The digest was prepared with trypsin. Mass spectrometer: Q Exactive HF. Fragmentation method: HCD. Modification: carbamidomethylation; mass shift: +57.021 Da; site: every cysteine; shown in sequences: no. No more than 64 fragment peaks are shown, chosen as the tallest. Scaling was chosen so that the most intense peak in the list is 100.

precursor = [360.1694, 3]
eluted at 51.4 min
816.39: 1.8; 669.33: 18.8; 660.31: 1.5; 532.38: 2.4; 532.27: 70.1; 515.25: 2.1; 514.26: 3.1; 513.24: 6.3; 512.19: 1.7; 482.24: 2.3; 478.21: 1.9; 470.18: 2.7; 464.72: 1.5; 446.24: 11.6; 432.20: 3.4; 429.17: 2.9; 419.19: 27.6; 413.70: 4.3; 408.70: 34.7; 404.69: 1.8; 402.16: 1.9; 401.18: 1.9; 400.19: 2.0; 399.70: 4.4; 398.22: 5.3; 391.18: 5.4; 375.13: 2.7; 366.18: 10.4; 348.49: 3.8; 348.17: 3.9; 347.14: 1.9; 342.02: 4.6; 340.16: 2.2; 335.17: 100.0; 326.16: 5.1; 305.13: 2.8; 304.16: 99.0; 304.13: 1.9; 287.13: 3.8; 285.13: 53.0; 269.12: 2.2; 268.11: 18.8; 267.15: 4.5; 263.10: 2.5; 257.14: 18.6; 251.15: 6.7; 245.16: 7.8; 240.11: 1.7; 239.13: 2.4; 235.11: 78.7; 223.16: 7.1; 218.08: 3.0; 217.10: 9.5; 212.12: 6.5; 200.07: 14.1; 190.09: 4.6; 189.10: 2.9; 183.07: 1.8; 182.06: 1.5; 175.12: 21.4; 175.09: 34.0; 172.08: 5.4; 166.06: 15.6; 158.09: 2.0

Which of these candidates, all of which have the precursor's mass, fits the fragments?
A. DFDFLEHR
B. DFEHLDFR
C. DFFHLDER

Choice C (DFFHLDER).

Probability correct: 99%
Assigned peaks: 158.09 y1-NH3 | 175.12 y1 | 223.16 int. HL-CO | 235.11 a2 | 251.15 int. HL | 257.14 int. FH-CO | 263.10 b2 | 285.13 int. FH | 287.13 y2-NH3 | 304.16 y2 | 326.16 y5-H2O^2 | 335.17 y5^2 | 366.18 int. HLD | 398.22 int. FHL | 399.70 y6-H2O^2 | 400.19 y6-NH3^2 | 401.18 y3-H2O | 402.16 y3-NH3 | 408.70 y6^2 | 419.19 y3 | 432.20 int. FFH | 482.24 y7^2 | 513.24 int. FHLD | 514.26 y4-H2O | 515.25 y4-NH3 | 532.27 y4 | 660.31 b5 | 669.33 y5 | 816.39 y6